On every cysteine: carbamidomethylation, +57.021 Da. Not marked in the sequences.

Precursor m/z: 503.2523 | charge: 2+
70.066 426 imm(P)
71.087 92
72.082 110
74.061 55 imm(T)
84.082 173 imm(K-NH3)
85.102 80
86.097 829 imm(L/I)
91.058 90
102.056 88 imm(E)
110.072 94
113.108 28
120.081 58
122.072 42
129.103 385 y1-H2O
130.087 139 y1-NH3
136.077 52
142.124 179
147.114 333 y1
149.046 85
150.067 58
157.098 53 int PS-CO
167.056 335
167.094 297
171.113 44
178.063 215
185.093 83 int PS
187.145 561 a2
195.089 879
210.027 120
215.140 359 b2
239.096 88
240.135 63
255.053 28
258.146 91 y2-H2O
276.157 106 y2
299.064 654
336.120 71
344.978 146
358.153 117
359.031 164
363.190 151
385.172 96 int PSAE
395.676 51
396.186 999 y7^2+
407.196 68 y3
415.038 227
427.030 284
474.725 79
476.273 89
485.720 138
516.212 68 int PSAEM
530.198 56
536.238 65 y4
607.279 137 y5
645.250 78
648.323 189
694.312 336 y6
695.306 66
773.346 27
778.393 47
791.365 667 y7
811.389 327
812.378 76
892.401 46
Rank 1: ITPSAEMEK 70%; else LTPSAEMEK 30%
Further peaks fit a co-eluting peptide: GHYGDISEK, charge 2, m/z 503.24; its peaks: b2 = 195.09; b3 = 358.15; y3 = 363.19; y4 = 476.27; y6 = 648.32; y7 = 811.39

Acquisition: Proteolysis was carried out with trypsin. Run on Q Exactive.